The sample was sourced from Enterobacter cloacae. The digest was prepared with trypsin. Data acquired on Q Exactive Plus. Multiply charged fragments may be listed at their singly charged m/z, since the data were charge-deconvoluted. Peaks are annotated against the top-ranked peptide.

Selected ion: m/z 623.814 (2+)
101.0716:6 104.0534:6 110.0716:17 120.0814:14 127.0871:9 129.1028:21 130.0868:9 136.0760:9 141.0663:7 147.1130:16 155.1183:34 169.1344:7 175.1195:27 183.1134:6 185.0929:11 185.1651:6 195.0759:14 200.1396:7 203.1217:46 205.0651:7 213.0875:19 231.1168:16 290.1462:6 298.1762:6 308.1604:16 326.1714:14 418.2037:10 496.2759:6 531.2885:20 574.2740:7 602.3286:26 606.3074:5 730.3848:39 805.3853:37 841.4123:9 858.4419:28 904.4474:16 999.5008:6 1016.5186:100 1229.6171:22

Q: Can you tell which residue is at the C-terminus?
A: R (arginine).

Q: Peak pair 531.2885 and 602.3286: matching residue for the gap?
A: A difference of 71.0401 is observed; it matches alanine (A), residue mass 71.0371.

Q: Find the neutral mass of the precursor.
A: Using (m/z − 1.00728) × 2, the mass is 1245.613 Da.

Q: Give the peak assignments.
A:
  101.0716 imm Q
  104.0534 imm M
  175.1195 y1+
  203.1217 a2+
  231.1168 b2+
  290.1462 y2+
  418.2037 y3+
  531.2885 y4+
  574.2740 y10++
  602.3286 y5+
  730.3848 y6+
  841.4123 y7-NH3+
  858.4419 y7+
  999.5008 y9-NH3+
  1016.5186 y9+

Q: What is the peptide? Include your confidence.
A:
#1 VMGTQQALQDR (99%)

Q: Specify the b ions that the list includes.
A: b2.

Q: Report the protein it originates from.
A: Oligopeptidase B (ptrB, A0A7H8UFZ3), residues 50 to 60.